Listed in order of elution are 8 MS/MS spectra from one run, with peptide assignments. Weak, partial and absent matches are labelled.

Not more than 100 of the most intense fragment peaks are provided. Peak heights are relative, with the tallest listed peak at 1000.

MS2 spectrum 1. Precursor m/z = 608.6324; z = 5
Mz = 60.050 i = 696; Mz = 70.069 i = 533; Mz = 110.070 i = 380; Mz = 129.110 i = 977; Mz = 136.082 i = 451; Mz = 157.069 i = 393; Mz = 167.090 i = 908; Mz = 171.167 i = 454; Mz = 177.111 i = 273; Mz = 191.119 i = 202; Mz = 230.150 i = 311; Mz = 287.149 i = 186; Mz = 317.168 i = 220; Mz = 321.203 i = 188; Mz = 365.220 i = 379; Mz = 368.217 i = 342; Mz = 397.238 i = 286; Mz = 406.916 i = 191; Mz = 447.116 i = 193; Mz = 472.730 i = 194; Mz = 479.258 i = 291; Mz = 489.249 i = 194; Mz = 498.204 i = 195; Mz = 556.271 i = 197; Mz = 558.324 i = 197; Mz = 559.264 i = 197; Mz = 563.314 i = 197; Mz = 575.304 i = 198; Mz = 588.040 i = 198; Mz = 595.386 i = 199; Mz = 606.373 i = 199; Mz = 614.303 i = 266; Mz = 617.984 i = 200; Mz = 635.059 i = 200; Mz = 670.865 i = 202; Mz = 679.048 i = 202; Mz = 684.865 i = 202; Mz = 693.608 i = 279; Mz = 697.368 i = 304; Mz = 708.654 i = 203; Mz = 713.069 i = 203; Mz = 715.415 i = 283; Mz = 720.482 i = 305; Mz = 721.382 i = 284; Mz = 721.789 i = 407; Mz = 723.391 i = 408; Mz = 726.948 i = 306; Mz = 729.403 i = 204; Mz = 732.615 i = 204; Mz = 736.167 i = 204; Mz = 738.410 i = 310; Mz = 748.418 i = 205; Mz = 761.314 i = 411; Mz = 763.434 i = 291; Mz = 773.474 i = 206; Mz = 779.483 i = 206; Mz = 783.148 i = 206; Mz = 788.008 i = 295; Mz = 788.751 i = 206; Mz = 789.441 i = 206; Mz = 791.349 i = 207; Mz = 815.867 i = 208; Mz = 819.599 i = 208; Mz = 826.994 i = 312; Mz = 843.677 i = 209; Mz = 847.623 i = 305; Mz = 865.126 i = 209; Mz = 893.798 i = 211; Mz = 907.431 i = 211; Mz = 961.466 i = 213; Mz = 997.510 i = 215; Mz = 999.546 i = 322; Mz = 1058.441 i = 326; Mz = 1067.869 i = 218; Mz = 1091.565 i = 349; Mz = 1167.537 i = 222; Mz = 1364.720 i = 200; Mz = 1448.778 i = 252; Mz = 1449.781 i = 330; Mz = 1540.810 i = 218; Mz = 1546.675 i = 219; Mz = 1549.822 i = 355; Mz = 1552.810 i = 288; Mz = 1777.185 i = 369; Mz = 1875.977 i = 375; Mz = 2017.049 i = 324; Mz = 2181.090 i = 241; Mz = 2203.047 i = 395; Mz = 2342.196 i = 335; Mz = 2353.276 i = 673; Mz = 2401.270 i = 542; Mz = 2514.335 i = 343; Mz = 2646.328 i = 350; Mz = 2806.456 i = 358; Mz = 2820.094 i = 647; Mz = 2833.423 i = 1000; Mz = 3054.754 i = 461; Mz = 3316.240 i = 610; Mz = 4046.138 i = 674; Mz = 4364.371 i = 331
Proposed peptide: not identified

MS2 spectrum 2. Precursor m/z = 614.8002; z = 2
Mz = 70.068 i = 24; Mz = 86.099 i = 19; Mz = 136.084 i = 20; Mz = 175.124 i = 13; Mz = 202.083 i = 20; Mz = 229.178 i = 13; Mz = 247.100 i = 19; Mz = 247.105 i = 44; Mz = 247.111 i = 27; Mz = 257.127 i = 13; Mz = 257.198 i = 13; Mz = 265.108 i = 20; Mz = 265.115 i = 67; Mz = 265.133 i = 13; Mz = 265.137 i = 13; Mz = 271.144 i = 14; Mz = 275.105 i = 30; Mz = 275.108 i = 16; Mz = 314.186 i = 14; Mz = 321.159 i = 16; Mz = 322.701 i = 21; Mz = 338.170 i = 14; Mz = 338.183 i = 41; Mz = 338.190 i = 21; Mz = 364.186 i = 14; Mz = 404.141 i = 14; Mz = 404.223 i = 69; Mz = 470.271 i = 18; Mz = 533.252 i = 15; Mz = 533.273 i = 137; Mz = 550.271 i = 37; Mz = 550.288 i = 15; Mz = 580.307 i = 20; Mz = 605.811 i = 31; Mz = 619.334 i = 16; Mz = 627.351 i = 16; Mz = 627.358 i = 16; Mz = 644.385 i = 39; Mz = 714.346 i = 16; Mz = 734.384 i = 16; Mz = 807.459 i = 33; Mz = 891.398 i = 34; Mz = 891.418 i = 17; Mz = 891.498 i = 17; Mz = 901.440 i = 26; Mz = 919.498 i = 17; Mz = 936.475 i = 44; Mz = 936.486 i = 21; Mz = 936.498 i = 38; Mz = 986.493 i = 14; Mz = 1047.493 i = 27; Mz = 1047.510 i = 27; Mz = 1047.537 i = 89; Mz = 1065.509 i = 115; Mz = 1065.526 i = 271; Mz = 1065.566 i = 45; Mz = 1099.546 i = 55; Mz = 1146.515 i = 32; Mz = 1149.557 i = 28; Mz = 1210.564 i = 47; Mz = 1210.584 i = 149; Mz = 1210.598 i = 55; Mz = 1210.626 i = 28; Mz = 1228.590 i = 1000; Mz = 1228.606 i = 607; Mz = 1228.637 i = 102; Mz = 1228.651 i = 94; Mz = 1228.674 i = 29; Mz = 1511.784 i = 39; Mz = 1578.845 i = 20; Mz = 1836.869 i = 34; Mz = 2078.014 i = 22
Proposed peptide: EYEARLERY - 0.90
Error: -2.1 ppm
Explained intensity: 34%
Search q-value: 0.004
Peak identities:
  86.099 L/I immonium
  265.115 a2+
  275.105 b2-H2O+
  321.159 y2-NH3+
  338.183 y2+
  404.141 b3-H2O+
  404.223 y6++
  550.288 y8++
  580.307 y4+
  807.459 y6+
  891.418 b7+
  936.486 y7+
  1047.510 b8+
  1099.546 y8+
  1228.590 prec+

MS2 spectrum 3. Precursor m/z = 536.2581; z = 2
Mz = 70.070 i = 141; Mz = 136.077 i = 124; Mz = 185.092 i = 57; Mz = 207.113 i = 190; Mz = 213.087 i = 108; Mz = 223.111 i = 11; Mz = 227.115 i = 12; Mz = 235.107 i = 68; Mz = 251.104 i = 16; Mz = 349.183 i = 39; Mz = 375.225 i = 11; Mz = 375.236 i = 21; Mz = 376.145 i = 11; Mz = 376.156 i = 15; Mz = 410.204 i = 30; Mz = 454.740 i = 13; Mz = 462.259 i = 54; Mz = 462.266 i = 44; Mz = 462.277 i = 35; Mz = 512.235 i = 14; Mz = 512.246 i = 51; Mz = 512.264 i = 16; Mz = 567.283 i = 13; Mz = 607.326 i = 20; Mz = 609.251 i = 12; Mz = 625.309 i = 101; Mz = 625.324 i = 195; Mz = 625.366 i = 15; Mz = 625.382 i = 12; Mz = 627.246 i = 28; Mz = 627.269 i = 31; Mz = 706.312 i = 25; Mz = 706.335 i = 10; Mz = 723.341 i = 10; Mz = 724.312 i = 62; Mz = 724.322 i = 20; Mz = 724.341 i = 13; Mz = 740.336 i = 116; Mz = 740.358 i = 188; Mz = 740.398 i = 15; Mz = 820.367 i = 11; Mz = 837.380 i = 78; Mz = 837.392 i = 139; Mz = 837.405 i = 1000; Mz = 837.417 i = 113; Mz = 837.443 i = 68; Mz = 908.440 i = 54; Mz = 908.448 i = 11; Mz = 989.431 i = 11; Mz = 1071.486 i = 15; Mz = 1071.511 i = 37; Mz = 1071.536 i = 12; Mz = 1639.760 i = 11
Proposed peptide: YAPDYSSRL - 0.99
Error: -1.5 ppm
Explained intensity: 61%
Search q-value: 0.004
Peak identities:
  136.077 Y immonium
  185.092 int(PD-CO)
  207.113 a2+
  213.087 int(PD)
  235.107 b2+
  251.104 int(YS)
  375.236 y3+
  410.204 y7-H2O++
  462.266 y4+
  607.326 y5-H2O+
  625.324 y5+
  706.312 int(PDYSSR)
  723.341 y6-NH3+
  740.358 y6+
  837.405 y7+
  908.448 y8+
  1071.511 prec+

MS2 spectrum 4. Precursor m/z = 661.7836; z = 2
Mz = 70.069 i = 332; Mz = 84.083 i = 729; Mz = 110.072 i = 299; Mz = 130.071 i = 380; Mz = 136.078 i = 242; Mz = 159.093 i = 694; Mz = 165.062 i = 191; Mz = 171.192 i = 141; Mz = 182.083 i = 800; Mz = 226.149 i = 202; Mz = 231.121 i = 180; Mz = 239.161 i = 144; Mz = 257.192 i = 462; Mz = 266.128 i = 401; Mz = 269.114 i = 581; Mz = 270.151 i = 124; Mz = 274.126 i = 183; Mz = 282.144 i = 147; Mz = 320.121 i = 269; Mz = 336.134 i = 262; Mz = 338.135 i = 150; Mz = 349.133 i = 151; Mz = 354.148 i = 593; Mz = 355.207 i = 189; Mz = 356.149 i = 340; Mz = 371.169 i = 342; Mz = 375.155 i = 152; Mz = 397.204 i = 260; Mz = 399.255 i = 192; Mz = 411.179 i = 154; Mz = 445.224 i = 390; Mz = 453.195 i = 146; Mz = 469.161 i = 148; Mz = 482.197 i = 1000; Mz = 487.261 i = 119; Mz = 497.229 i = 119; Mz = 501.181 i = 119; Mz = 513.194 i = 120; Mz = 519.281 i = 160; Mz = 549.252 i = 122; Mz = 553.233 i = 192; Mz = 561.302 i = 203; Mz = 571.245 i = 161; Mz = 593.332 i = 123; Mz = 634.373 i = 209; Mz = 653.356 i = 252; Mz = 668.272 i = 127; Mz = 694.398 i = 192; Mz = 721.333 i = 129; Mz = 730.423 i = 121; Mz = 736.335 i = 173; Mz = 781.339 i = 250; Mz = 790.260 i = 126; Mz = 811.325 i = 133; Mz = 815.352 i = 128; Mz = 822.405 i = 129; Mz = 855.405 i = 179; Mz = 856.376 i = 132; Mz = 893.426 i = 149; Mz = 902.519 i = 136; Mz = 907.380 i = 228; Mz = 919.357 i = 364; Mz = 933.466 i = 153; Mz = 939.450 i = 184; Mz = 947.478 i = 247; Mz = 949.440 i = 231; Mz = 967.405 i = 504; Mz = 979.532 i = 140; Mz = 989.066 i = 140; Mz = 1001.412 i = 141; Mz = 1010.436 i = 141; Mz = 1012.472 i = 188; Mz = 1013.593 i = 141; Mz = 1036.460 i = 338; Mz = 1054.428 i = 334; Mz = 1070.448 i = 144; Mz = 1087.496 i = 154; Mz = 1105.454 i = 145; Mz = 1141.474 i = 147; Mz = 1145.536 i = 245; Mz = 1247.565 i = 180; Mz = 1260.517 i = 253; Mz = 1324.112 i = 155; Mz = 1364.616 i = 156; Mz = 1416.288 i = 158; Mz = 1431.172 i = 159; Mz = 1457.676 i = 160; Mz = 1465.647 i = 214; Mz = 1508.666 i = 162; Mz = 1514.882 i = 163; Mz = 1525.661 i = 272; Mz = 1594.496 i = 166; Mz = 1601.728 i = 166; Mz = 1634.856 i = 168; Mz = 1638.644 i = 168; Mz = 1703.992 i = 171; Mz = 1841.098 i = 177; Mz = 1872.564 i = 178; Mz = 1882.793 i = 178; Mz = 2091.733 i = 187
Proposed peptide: SEHQPTTWSSY - 0.80
Peak identities:
  110.072 H immonium
  136.078 Y immonium
  159.093 W immonium
  182.083 y1+
  269.114 y2+
  336.134 b3-H2O+
  338.135 y3-H2O+
  356.149 y3+
  482.197 b4+
  571.245 b10++
  781.339 b7+
  1036.460 b9-H2O+
  1141.474 b10+

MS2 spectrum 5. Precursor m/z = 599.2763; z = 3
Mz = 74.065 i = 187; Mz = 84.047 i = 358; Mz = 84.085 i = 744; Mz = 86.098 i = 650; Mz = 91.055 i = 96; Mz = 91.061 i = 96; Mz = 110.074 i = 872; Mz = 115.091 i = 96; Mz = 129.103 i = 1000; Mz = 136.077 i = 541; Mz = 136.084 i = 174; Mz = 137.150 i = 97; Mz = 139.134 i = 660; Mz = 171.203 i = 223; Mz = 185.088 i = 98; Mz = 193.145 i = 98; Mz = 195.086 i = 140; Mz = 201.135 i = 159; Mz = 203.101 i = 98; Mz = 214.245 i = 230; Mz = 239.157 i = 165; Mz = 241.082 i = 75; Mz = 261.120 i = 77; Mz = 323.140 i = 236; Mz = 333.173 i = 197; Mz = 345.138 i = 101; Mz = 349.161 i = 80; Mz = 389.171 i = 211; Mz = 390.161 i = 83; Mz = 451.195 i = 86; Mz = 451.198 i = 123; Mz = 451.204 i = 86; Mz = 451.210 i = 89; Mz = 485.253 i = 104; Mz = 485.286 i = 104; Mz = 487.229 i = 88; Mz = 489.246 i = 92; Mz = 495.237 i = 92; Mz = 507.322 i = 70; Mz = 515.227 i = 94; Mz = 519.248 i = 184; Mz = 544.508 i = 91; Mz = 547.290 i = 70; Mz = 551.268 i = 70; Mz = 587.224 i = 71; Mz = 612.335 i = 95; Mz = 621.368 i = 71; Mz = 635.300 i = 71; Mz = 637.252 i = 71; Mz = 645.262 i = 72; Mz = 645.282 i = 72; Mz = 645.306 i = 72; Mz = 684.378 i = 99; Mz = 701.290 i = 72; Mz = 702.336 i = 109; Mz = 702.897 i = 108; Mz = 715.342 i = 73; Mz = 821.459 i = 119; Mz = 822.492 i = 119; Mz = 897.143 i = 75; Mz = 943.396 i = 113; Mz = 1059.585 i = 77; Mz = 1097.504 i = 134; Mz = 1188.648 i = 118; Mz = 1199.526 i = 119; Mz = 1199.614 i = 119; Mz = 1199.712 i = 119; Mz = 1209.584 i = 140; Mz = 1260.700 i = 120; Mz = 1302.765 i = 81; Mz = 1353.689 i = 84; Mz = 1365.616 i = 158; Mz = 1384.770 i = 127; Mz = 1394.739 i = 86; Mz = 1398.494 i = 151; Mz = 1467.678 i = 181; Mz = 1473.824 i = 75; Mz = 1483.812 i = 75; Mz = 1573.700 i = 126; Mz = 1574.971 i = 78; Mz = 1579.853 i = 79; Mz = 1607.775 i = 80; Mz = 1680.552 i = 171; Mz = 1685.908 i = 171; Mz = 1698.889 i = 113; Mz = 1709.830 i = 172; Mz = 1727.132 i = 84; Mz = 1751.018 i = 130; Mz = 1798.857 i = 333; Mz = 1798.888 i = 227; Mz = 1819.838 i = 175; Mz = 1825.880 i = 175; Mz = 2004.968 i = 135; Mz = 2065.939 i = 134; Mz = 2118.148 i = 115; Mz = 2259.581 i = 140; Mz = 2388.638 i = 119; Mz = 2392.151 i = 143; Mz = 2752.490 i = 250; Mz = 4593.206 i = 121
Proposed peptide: no peptide assigned

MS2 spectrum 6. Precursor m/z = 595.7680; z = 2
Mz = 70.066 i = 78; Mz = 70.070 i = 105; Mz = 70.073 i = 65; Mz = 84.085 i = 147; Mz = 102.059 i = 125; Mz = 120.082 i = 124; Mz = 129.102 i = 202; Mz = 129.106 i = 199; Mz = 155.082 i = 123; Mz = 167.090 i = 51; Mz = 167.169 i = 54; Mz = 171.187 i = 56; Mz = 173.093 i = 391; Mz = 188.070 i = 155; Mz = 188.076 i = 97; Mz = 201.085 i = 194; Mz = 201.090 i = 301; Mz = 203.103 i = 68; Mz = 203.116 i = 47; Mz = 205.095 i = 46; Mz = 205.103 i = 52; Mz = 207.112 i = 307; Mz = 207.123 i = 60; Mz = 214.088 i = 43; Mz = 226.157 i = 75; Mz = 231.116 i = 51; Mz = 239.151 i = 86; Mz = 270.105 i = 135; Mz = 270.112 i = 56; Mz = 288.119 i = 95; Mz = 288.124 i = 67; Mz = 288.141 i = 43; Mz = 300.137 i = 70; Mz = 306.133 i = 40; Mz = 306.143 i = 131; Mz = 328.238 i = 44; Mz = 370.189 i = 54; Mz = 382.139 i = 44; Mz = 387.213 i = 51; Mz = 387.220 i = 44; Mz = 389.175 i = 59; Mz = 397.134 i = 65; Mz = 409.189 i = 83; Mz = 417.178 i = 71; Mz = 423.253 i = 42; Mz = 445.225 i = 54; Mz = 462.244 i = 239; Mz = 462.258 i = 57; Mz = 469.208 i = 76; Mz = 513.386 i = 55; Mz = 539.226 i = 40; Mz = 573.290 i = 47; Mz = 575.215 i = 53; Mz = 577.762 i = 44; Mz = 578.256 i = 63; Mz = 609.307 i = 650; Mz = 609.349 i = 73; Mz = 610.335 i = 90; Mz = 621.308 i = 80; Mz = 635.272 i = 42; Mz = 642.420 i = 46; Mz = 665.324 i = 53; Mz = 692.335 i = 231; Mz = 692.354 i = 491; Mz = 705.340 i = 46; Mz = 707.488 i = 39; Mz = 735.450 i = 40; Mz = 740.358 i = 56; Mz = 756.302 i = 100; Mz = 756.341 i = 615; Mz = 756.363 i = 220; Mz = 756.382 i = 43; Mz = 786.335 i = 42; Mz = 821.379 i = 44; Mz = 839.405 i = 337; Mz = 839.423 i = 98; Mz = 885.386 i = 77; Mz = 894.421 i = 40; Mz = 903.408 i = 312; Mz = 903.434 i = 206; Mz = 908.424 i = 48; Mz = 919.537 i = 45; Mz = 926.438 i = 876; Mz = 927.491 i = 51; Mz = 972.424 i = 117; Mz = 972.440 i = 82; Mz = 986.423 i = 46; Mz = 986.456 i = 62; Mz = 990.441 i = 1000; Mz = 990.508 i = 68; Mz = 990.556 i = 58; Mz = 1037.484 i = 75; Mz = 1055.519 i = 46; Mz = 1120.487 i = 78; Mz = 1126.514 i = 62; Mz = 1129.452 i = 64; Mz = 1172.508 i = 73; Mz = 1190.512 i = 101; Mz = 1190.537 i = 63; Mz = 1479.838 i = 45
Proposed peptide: AESFM(ox)FRTW - 0.99
Error: -1.0 ppm
Explained intensity: 42%
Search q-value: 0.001
Peak identities:
  120.082 F immonium
  173.093 a2+
  201.085 b2+
  205.095 y1+
  270.105 b3-H2O+
  288.119 b3+
  306.143 y2+
  382.139 int(SFM(ox))
  417.178 b4-H2O+
  462.244 y3+
  609.307 y4+
  756.341 y5+
  885.386 b7+
  903.408 y6+
  926.438 y7-CH4SO+
  972.440 y7-H2O+
  986.423 b8+
  990.441 y7+
  1190.512 prec+

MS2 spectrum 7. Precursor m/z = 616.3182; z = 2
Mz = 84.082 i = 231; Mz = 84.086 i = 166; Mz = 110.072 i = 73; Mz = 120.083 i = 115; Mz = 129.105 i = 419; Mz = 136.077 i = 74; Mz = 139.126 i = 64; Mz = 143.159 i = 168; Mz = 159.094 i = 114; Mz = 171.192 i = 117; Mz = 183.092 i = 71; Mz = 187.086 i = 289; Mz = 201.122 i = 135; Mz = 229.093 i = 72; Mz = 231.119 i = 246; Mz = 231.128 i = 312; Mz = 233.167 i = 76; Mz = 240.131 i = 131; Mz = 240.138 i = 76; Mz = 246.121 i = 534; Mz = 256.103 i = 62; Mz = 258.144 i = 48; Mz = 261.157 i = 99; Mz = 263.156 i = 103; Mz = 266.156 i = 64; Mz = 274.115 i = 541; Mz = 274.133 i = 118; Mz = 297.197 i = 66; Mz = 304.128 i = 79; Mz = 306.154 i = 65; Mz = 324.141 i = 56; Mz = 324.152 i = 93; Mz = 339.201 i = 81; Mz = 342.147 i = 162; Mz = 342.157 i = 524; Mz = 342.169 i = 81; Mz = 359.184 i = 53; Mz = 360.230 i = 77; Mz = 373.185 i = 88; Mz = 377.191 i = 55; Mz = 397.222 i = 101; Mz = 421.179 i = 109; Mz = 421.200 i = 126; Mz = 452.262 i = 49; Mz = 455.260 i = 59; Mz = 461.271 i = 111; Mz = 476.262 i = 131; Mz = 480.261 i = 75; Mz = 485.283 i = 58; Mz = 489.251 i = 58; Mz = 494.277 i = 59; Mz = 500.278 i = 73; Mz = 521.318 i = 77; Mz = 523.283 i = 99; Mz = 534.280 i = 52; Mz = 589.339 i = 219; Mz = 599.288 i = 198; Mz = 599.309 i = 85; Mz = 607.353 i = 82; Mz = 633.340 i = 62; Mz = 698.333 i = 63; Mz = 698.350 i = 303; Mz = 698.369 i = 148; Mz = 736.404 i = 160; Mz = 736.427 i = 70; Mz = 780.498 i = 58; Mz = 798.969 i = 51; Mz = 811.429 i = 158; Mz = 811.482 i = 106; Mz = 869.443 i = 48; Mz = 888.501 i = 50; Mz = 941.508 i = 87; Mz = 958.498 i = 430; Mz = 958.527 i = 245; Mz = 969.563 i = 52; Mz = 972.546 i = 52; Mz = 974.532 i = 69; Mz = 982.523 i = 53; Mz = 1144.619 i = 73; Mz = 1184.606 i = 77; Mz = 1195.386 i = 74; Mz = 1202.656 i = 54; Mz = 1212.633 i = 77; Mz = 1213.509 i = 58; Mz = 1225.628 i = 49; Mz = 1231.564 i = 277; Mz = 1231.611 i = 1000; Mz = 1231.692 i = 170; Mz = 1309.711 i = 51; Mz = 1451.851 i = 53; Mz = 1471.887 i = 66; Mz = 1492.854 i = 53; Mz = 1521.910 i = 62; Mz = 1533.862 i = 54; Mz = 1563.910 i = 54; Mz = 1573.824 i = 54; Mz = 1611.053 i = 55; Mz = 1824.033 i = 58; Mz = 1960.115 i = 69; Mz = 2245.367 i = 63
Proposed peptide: SWFLVEKHW - 0.70
Peak identities:
  84.082 K-NH3 immonium
  110.072 H immonium
  120.083 F immonium
  159.094 W immonium
  187.086 y1-H2O+
  246.121 a2+
  256.103 b2-H2O+
  274.115 b2+
  342.157 y2+
  360.230 int(FLV)
  397.222 y6-H2O++
  421.179 b3+
  494.277 int(VEKH)
  534.280 b4+
  599.288 y4+
  633.340 b5+
  698.369 y5+
  958.527 y7+

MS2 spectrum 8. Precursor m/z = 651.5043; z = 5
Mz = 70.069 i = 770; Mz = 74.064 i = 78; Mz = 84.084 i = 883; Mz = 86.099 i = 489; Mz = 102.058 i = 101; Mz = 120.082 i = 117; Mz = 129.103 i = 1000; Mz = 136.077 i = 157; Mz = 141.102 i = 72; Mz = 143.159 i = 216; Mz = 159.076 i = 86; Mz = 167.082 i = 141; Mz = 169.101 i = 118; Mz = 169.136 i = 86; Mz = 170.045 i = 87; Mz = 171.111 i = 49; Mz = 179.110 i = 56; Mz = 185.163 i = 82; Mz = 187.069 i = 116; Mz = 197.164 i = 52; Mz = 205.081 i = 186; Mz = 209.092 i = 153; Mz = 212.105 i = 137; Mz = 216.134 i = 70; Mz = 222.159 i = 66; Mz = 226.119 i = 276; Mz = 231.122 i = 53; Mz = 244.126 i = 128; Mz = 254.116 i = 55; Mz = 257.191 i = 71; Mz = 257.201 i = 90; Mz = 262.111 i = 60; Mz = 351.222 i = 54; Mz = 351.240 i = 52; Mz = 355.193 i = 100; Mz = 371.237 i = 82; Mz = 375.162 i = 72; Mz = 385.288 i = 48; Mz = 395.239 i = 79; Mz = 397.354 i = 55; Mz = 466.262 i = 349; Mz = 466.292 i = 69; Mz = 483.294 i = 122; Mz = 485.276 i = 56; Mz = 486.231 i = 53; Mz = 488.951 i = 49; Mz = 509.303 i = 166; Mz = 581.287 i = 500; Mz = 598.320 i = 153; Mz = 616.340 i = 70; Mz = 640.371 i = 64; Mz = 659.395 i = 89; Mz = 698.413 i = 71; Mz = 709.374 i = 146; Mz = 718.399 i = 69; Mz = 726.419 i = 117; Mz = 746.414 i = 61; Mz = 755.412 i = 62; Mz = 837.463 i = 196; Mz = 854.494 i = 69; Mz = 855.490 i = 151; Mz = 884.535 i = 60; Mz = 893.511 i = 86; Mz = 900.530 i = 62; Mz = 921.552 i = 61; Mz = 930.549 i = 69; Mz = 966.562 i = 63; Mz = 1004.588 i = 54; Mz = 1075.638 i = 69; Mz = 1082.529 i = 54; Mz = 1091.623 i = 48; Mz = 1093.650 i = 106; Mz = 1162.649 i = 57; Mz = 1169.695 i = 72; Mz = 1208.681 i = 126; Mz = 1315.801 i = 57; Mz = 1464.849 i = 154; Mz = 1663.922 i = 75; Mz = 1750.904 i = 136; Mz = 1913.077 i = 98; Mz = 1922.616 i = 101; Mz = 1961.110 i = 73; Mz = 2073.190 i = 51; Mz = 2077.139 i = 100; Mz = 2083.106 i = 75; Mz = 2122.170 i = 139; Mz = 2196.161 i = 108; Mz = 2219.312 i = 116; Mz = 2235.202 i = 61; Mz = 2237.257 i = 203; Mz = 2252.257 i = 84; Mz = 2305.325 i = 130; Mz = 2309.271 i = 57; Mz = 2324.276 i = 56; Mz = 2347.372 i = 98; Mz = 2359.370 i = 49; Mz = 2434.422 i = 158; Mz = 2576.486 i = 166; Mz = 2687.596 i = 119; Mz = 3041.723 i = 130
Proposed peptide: unidentified

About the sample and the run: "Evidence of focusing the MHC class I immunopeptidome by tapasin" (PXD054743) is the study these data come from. Taxonomy: Homo sapiens. Recorded for this sample: strain: LCL 721.220; material: B-lymphoblast cell line; genotype: HLA-B*44:02 with tapasin; extract: MHC class I immunoaffinity purified peptides, acid eluted; fraction: 2. Prep note: protease digestion skipped. Measured on TripleTOF 5600.